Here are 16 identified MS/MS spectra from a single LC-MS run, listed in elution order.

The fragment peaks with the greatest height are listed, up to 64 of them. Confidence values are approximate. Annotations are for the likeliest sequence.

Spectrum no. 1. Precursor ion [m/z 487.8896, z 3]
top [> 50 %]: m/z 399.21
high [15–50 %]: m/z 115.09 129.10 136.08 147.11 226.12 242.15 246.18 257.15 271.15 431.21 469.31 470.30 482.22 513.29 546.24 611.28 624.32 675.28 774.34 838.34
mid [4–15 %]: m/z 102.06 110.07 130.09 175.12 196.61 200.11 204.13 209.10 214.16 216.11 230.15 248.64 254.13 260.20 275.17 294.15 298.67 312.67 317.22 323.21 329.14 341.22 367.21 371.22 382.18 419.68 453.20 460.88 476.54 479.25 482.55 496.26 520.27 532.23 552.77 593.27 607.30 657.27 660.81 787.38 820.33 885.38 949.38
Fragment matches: 102.06 = immonium E, 110.07 = immonium H, 129.10 = y1-H2O, 130.09 = y1-NH3, 136.08 = immonium Y, 147.11 = y1, 200.11 = b3 2+, 216.11 = y3 2+, 226.12 = internal QP, 230.15 = y2-CH4SO, 248.64 = b4 2+, 254.13 = b2-NH3, 271.15 = b2, 294.15 = y2, 312.67 = b5 2+, 329.14 = y5-H2O 2+, 367.21 = y3-CH4SO, 371.22 = a3, 382.18 = b3-NH3, 399.21 = b3, 419.68 = y6 2+, 431.21 = y3, 496.26 = b4, 532.23 = y8 2+, 546.24 = y4, 607.30 = b5-NH3, 611.28 = y5-CH4SO, 624.32 = b5, 657.27 = y5-H2O, 675.28 = y5, 774.34 = y6-CH4SO, 787.38 = b6, 820.33 = y6-H2O, 838.34 = y6, 949.38 = y7-NH3
Rank 1: NRQPQYEDHM[Oxidation]K
Chance of being right: 0.99
Measured neutral mass: 1460.647 Da

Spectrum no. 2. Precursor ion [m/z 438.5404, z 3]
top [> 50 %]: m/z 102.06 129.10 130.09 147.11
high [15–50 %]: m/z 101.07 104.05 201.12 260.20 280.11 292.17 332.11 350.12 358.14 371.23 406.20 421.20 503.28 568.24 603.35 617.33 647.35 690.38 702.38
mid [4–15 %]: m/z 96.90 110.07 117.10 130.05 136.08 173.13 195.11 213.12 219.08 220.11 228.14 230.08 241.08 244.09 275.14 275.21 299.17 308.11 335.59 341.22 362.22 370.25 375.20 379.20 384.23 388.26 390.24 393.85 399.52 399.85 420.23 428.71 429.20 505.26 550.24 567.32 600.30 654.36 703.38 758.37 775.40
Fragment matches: 101.07 = immonium Q, 102.06 = immonium E, 104.05 = immonium M, 129.10 = y1-H2O, 130.09 = y1-NH3, 136.08 = immonium Y, 147.11 = y1, 220.11 = b3 2+, 260.20 = y2, 275.14 = b2-NH3, 292.17 = b2, 358.14 = internal NDQ, 371.23 = y3-NH3, 375.20 = b3-CH4SO, 388.26 = y3, 429.20 = y7-H2O 2+, 503.28 = y4, 550.24 = b4-H2O, 568.24 = b4, 600.30 = y5-NH3, 617.33 = y5
Rank 1: KYM[Oxidation]EENDQLK
Chance of being right: 0.99
Taxon: Mus musculus; Measured neutral mass: 1312.599 Da

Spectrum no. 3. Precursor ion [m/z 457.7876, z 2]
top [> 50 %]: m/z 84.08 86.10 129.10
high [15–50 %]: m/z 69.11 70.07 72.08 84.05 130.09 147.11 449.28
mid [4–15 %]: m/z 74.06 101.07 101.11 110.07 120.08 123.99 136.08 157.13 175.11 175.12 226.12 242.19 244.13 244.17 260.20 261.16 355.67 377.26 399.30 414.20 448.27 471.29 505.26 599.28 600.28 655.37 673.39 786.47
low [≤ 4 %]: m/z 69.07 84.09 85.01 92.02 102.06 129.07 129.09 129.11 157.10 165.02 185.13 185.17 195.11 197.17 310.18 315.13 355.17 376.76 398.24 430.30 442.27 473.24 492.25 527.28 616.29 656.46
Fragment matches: 72.08 = immonium V, 84.05 = immonium E-H2O, 84.08 = immonium K-NH3, 86.10 = immonium L/I, 101.11 = a1, 102.06 = immonium E, 129.10 = y1-H2O, 130.09 = y1-NH3, 147.11 = y1, 242.19 = b2, 260.20 = y2, 315.13 = internal NEA, 414.20 = internal NEAV, 430.30 = y4, 449.28 = prec-NH3 2+, 673.39 = y6, 786.47 = y7
Rank 1: KLNEAVIK
Chance of being right: 0.98
Taxon: Mus musculus; Measured neutral mass: 913.561 Da

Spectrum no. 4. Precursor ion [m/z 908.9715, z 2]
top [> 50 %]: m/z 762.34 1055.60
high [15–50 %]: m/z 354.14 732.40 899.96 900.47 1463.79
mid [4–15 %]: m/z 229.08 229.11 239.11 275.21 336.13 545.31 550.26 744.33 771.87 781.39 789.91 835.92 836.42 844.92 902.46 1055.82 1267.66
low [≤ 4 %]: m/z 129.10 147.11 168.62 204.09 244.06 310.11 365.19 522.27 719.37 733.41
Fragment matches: 129.10 = y1-H2O, 147.11 = y1, 239.11 = b2, 275.21 = y2, 336.13 = b3-H2O, 354.14 = b3, 550.26 = b5, 732.40 = y13 2+, 744.33 = b7-H2O, 762.34 = b7, 771.87 = b14 2+, 781.39 = y14-NH3 2+, 789.91 = y14 2+, 835.92 = b15 2+, 836.42 = b15 2+ iso1, 899.96 = prec-H2O 2+, 900.47 = prec-NH3 2+, 1055.60 = y9, 1267.66 = y11, 1463.79 = y13
Rank 1: HTDPVPDPRAVNQDKK
Chance of being right: 0.90
Measured neutral mass: 1815.928 Da

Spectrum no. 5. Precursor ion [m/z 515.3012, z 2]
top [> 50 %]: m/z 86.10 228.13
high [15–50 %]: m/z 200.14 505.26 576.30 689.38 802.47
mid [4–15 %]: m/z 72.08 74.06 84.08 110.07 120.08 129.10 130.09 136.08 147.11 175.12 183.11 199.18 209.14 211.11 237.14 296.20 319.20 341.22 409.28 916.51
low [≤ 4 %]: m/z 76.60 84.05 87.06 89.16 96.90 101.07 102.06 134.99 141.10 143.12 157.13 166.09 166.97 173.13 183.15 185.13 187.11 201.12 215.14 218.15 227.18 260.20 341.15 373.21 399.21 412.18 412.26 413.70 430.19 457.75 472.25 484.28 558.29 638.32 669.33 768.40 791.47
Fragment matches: 74.06 = immonium T, 84.05 = immonium E-H2O, 84.08 = immonium K-NH3, 86.10 = immonium L/I, 87.06 = immonium N, 102.06 = immonium E, 129.10 = y1-H2O, 130.09 = y1-NH3, 147.11 = y1, 157.13 = internal LA-CO, 185.13 = internal LA, 199.18 = internal IL-CO, 200.14 = a2, 201.12 = y2-NH3, 211.11 = b2-NH3, 218.15 = y2, 227.18 = internal IL, 228.13 = b2, 319.20 = y3, 341.22 = b3, 412.26 = internal NILA, 505.26 = y5, 558.29 = y6-H2O, 576.30 = y6, 689.38 = y7, 802.47 = y8, 916.51 = y9
Rank 1: INILAGETAK
Chance of being right: 0.99
Taxon: Mus musculus; Measured neutral mass: 1028.588 Da

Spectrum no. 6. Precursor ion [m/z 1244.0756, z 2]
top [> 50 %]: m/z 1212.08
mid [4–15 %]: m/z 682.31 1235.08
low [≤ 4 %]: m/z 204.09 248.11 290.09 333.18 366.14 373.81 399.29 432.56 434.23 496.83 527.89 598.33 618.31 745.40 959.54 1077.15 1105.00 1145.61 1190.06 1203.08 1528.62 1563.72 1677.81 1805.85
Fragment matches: 333.18 = y3, 434.23 = y4, 598.33 = b5, 682.31 = y6, 745.40 = b6, 959.54 = b8, 1145.61 = b10, 1212.08 = prec-CH4SO 2+, 1235.08 = prec-H2O 2+, 1528.62 = y13, 1563.72 = b13, 1805.85 = b15
Rank 1: VVRNEFTLGEEC[Carbamidomethyl]ELETM[Oxidation]TGEK
Chance of being right: 0.90
Taxon: Mus musculus; Measured neutral mass: 2486.137 Da

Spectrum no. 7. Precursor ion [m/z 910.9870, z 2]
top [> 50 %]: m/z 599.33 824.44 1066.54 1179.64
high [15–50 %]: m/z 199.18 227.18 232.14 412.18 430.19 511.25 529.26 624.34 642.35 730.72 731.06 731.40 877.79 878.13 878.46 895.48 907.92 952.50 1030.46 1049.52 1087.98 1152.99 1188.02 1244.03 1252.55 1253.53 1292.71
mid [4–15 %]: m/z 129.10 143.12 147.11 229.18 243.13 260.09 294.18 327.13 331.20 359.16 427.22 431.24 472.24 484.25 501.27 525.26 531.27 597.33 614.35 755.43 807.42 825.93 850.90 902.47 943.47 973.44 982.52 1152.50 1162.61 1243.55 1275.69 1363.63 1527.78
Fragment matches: 129.10 = y1-H2O, 143.12 = a2, 147.11 = y1, 199.18 = internal LI-CO, 227.18 = internal LI, 260.09 = internal SGD, 294.18 = y2, 359.16 = internal SGDV, 412.18 = b5-H2O, 430.19 = b5, 431.24 = y3, 501.27 = a6, 511.25 = b6-H2O, 525.26 = y10-NH3 2+, 529.26 = b6, 531.27 = internal PQPAH, 599.33 = y5, 614.35 = a7, 624.34 = b7-H2O, 642.35 = b7, 755.43 = b8, 807.42 = y7-NH3, 824.44 = y7, 825.93 = y16 2+, 878.46 = y8-NH3, 895.48 = y8, 902.47 = prec-NH3 2+, 952.50 = y9, 1049.52 = y10-NH3, 1066.54 = y10, 1162.61 = y11-NH3, 1179.64 = y11, 1275.69 = y12-NH3, 1292.71 = y12, 1527.78 = b16
Rank 1: GLSGDVLINGAPQPAHFK
Chance of being right: 0.99
Taxon: Mus musculus; Measured neutral mass: 1819.959 Da

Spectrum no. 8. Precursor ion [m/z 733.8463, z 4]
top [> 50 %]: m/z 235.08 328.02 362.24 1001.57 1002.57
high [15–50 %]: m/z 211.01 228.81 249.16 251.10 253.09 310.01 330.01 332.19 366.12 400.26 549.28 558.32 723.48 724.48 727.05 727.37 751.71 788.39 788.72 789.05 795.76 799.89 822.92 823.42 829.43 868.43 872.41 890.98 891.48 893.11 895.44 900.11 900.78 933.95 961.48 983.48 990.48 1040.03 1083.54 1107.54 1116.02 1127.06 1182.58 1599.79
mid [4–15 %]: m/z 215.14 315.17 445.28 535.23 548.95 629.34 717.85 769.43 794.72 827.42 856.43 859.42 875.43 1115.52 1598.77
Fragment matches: 235.08 = b2, 315.17 = internal SVQ, 366.12 = b3, 717.85 = prec-CH4SO 4+, 751.71 = y19 3+, 799.89 = y13 2+, 827.42 = y21 3+, 856.43 = y22 3+, 859.42 = y14-H2O 2+, 868.43 = y14 2+, 900.11 = y23 3+, 933.95 = y15 2+, 961.48 = y8, 983.48 = y16 2+, 1040.03 = y17 2+, 1083.54 = y18 2+, 1127.06 = y19 2+, 1182.58 = y20-NH3 2+, 1598.77 = y13
Rank 1: SM[Oxidation]MSVQSSLVMHPIYTYGSEEQRQK
Chance of being right: 0.85
Could also be: SMM[Oxidation]SVQSSLVMHPIYTYGSEEQRQK - 0.05
Positional isomers that this scan does not fully resolve.
Taxon: Mus musculus; Measured neutral mass: 2931.356 Da

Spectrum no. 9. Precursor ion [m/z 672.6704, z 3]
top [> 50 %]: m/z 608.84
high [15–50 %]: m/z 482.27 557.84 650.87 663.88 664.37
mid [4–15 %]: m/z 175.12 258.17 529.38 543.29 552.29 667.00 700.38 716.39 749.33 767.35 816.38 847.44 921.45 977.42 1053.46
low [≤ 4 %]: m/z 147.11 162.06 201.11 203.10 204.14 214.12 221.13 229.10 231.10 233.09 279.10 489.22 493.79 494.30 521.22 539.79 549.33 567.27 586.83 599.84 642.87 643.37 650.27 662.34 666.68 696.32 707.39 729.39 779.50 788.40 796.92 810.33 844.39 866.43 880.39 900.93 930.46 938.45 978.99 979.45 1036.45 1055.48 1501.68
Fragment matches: 175.12 = y1, 258.17 = y4 2+, 482.27 = y8 2+, 539.79 = y9 2+, 662.34 = b5, 666.68 = prec-H2O 3+, 667.00 = prec-NH3 3+, 700.38 = y6-NH3, 847.44 = y7-NH3, 921.45 = b15 2+, 930.46 = y15 2+, 938.45 = b7, 1036.45 = b8-NH3, 1053.46 = b8, 1501.68 = b12
Rank 1: RFQETFEDVFSDRALR
Chance of being right: 0.90
Measured neutral mass: 2014.989 Da

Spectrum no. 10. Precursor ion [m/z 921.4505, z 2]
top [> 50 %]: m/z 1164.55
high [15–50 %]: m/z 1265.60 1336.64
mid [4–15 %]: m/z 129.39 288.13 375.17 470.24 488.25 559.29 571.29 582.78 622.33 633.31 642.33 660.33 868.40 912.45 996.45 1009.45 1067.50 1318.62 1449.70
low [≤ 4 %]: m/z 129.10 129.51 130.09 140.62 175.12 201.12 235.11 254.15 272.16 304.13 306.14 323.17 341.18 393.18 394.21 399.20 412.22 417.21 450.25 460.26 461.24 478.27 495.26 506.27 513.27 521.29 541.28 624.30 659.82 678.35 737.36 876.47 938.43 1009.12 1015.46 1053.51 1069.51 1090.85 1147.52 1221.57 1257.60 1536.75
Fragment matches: 175.12 = y1, 201.12 = internal SL, 235.11 = internal SF, 254.15 = internal SLA-H2O, 272.16 = internal SLA, 288.13 = b3-H2O, 306.14 = b3, 341.18 = internal ATPA, 375.17 = b4-H2O, 393.18 = b4, 450.25 = y3, 488.25 = b5-H2O, 506.27 = b5, 521.29 = y4, 559.29 = b6-H2O, 582.78 = y10 2+, 622.33 = y5, 633.31 = y11 2+, 659.82 = y12-H2O 2+, 660.33 = b7-H2O, 678.35 = b7, 737.36 = y6, 868.40 = y7, 912.45 = prec-H2O 2+, 996.45 = y8, 1067.50 = y9, 1147.52 = y10-NH3, 1164.55 = y10, 1265.60 = y11, 1318.62 = y12-H2O, 1336.64 = y12, 1449.70 = y13, 1536.75 = y14
Rank 1: ASFSLATPAQMDTAFQR
Chance of being right: 0.99
Taxon: Mus musculus; Measured neutral mass: 1840.886 Da

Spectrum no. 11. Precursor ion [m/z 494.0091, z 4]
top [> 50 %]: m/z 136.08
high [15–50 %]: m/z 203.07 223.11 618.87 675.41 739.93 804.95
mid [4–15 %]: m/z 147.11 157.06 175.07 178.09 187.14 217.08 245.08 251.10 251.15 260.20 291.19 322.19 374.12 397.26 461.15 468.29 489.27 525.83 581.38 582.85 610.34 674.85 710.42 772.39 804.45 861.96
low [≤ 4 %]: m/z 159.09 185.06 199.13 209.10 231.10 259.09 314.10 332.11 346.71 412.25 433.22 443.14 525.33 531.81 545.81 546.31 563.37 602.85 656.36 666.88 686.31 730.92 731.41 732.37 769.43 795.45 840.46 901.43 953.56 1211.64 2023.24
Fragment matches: 136.08 = immonium Y, 147.11 = y1, 159.09 = immonium W, 175.07 = internal SD-CO, 185.06 = internal SD-H2O, 199.13 = y3 2+, 203.07 = internal SD, 209.10 = internal AH, 217.08 = internal DE-CO, 223.11 = a2, 231.10 = internal EE-CO, 245.08 = internal DE, 251.10 = b2, 251.15 = internal HL, 259.09 = internal EE, 260.20 = y2, 291.19 = y5 2+, 314.10 = internal SDE-H2O, 322.19 = internal LAH, 332.11 = internal SDE, 346.71 = y6-H2O 2+, 374.12 = internal DEE, 397.26 = y3, 461.15 = internal SDEE, 468.29 = y4, 525.83 = y9 2+, 581.38 = y5, 618.87 = y10 2+, 675.41 = y11 2+, 710.42 = y6, 730.92 = y12-H2O 2+, 731.41 = y12-NH3 2+, 739.93 = y12 2+, 795.45 = y13-H2O 2+, 804.45 = y13 2+, 804.95 = y13 2+ iso1, 861.96 = y14 2+
Rank 1: YSDEEIWRALELAHLK
Chance of being right: 0.99
Measured neutral mass: 1972.007 Da

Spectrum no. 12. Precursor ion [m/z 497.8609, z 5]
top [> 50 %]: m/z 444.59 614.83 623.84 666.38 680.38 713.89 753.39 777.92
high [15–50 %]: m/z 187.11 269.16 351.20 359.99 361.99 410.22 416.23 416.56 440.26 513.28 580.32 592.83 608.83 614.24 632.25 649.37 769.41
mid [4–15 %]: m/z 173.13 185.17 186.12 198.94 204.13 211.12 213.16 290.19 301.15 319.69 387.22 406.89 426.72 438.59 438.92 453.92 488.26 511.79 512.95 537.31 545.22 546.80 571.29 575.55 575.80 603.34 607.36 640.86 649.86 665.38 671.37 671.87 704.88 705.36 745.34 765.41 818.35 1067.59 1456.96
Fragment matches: 186.12 = y2-H2O, 187.11 = b2, 204.13 = y2, 301.15 = internal DGK, 351.20 = y3, 488.26 = y4, 592.83 = y10 2+, 640.86 = y11-NH3 2+, 649.37 = y11 2+, 713.89 = y12 2+, 769.41 = y13-NH3 2+, 777.92 = y13 2+, 818.35 = b8
Rank 1: SVDGKEDSIQELLRVAQEHFGK
Chance of being right: 0.90
Taxon: Mus musculus; Measured neutral mass: 2484.268 Da

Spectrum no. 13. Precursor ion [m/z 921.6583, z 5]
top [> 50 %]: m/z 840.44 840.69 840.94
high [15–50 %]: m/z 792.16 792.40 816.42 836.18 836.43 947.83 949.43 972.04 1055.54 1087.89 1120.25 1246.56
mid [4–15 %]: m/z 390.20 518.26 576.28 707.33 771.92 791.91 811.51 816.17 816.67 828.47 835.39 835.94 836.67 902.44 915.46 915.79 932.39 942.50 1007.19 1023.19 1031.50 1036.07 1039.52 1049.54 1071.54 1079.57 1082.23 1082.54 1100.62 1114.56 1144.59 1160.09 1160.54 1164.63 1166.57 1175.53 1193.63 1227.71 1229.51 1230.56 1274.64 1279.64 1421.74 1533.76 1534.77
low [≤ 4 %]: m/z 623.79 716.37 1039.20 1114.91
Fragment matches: 390.20 = b3, 518.26 = internal PPPPE, 576.28 = b4, 707.33 = b5, 771.92 = y13 2+, 828.47 = y14 2+, 835.39 = b6, 915.46 = y23 3+, 932.39 = b7-NH3, 947.83 = y24 3+, 949.43 = b7, 972.04 = y17 2+, 1023.19 = y26 3+, 1036.07 = y18 2+, 1055.54 = y27 3+, 1087.89 = y28 3+, 1120.25 = y29 3+, 1164.63 = y20 2+, 1175.53 = b9, 1193.63 = y10, 1246.56 = b10
Rank 1: FIEWMQNPEAPPPPEPTWEEQQTSVLHLVGDNFRDTLKK
Chance of being right: 0.90
Taxon: Mus musculus; Measured neutral mass: 4603.255 Da

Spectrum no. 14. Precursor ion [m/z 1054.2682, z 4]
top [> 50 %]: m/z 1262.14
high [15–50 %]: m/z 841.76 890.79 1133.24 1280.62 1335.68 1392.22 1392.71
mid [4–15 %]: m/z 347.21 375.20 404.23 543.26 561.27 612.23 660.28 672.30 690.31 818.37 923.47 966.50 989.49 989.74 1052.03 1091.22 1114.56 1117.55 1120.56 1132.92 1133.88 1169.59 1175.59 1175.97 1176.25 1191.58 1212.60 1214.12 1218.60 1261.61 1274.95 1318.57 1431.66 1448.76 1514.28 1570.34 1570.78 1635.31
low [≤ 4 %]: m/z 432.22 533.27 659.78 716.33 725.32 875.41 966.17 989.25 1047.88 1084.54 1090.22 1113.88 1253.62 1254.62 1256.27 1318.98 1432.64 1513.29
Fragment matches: 347.21 = a4, 375.20 = b4, 404.23 = a5, 432.22 = b5, 533.27 = a6, 543.26 = b6-H2O, 561.27 = b6, 672.30 = b7-H2O, 690.31 = b7, 818.37 = b8, 841.76 = y24 3+, 890.79 = y25 3+, 923.47 = y17 2+, 966.17 = y27 3+, 966.50 = y27 3+ iso1, 1052.03 = y20 2+, 1090.22 = y30 3+, 1113.88 = y31 3+, 1120.56 = y21 2+, 1132.92 = y32 3+, 1175.59 = y33 3+, 1218.60 = y34 3+, 1253.62 = y24-NH3 2+, 1261.61 = y35 3+, 1262.14 = y24 2+, 1280.62 = y36 3+, 1318.57 = b13, 1335.68 = y25 2+, 1392.22 = y26 2+, 1392.71 = y26 2+ iso1, 1431.66 = b14, 1448.76 = y27 2+, 1513.29 = y28 2+
Rank 1: GGFLGEEQGAENELLFPSVHSAVEAAC[Carbamidomethyl]ARREELLAADSAL
Chance of being right: 0.90
Taxon: Mus musculus; Measured neutral mass: 4213.044 Da

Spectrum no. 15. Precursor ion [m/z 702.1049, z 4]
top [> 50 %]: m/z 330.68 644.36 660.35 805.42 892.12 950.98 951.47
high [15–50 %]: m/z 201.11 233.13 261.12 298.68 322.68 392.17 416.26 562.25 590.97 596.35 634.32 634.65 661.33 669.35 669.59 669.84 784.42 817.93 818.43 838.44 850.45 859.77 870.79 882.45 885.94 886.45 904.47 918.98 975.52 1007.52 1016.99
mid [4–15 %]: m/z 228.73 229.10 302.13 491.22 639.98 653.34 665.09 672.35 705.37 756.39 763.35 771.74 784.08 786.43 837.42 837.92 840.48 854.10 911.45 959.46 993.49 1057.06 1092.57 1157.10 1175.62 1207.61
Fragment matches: 201.11 = a2, 229.10 = b2, 233.13 = internal PY-CO, 261.12 = internal PY, 298.68 = y6-CH4SO 2+, 302.13 = internal TEA, 330.68 = y6 2+, 392.17 = b3, 416.26 = y4, 491.22 = internal PYTE, 562.25 = internal PYTEA, 596.35 = y6-CH4SO, 634.32 = y16 3+, 634.65 = b16 3+, 660.35 = y6, 669.35 = y23 4+, 669.59 = y23 4+ iso1, 669.84 = y23 4+ iso2, 771.74 = y20 3+, 805.42 = y21 3+, 817.93 = y14 2+, 818.43 = y14 2+ iso1, 840.48 = y8-CH4SO, 850.45 = y15-CH4SO 2+, 859.77 = y22 3+, 882.45 = y15 2+, 892.12 = y23 3+, 904.47 = y8, 918.98 = y16-CH4SO 2+, 950.98 = y16 2+, 951.47 = b16 2+, 975.52 = y17-CH4SO 2+, 1007.52 = y17 2+, 1016.99 = b17 2+, 1057.06 = y18 2+, 1092.57 = y19 2+, 1157.10 = y20 2+, 1175.62 = y21-CH4SO 2+, 1207.61 = y21 2+
Rank 1: MPYTEAVIHEIQRFADMIPM[Oxidation]GLAR
Chance of being right: 0.85
Could also be: MPYTEAVIHEIQRFADM[Oxidation]IPMGLAR - 0.10
Positional isomers that this scan does not fully resolve.
Taxon: Mus musculus; Measured neutral mass: 2804.390 Da

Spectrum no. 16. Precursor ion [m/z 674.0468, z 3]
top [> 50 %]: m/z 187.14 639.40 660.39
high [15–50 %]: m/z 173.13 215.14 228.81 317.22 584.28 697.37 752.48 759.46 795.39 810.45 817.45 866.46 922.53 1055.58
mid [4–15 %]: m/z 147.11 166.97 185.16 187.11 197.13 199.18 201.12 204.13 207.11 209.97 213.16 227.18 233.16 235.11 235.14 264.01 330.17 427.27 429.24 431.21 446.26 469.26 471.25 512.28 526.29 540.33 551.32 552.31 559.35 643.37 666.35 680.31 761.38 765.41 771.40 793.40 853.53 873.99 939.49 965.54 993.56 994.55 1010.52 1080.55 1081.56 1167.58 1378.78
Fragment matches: 147.11 = y1, 197.13 = y3 2+, 427.27 = b8 2+, 540.33 = b5, 551.32 = y5, 639.40 = b6, 666.35 = y6, 752.48 = b7, 765.41 = y7, 817.45 = y16-NH3 2+, 853.53 = b8, 866.46 = y8, 922.53 = b9-H2O, 965.54 = y9, 1055.58 = b10, 1080.55 = y10, 1167.58 = y11
Rank 1: NRVAVVITSDVTVDASFVK
Chance of being right: 0.90
Taxon: Mus musculus; Measured neutral mass: 2019.119 Da

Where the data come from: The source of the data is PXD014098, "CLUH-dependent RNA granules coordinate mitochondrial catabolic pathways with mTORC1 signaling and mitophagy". Sample organism: Mus musculus. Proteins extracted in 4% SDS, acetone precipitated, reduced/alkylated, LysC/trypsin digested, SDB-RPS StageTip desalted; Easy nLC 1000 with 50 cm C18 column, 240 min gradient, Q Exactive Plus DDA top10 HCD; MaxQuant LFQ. Experimental condition: material: primary hepatocytes; genotype: liver-specific Cluh knockout. Proteins were proteolysed with trypsin. Fragmented by HCD.